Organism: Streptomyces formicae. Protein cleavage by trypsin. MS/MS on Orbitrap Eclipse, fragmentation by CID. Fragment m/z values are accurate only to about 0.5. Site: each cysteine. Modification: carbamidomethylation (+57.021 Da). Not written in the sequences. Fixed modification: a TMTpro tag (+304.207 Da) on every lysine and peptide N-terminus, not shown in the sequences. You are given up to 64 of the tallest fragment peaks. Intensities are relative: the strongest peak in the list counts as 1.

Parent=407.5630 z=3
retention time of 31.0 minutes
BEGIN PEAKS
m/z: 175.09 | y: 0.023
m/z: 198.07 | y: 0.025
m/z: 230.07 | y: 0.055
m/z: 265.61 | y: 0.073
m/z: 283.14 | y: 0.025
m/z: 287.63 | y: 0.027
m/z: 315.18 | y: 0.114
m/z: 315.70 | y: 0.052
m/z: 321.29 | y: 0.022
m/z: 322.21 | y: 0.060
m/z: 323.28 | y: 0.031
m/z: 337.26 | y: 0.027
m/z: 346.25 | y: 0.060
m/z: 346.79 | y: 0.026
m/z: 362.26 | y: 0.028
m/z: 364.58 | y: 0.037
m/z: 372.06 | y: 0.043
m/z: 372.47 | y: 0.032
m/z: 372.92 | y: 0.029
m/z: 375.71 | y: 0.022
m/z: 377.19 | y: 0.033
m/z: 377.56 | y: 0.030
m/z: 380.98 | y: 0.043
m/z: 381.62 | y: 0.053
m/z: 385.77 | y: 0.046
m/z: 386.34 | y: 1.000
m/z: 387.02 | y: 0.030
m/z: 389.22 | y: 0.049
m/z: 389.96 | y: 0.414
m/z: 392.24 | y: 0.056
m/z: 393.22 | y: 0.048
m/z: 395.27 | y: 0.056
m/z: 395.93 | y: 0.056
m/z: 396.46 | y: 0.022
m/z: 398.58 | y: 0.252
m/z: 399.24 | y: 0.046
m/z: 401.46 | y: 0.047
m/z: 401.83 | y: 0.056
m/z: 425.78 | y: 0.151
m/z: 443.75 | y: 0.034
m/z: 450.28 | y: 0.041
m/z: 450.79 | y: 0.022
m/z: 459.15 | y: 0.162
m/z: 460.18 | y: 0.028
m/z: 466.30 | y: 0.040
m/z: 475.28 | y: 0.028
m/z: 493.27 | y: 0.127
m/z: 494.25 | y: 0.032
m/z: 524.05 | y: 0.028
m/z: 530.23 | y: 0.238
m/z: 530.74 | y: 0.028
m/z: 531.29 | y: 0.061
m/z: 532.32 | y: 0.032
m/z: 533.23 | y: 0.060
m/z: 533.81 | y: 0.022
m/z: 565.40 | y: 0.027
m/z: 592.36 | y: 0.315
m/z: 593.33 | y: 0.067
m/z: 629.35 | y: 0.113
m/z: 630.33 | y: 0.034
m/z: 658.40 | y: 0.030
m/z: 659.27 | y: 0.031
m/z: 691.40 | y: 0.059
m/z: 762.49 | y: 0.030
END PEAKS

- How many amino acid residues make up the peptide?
  Residue count: 8.

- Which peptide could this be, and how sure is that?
  STVVAHM[+15.9949]R
Assignment confidence: almost certain

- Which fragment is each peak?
  y1: 175.09
y2: 322.21
y3: 459.15
y4: 530.23
y5: 629.35
y5++: 315.18
b1: 392.24
b2: 493.27
b3: 592.36
b4: 691.40
b5: 762.49
b2-H2O: 475.28
y3 isotope: 460.18
b2 isotope: 494.25
b3 isotope: 593.33
y5 isotope: 630.33

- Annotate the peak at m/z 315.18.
  The ion at m/z 315.18 is y5++, corresponding to the last 5 residues (VAHMR), charge 2+.

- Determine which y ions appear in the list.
  y1, y2, y3, y4 and y5.

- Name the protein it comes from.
  Guanylate kinase (gmk, A0A291Q3D7), residues 31 to 38.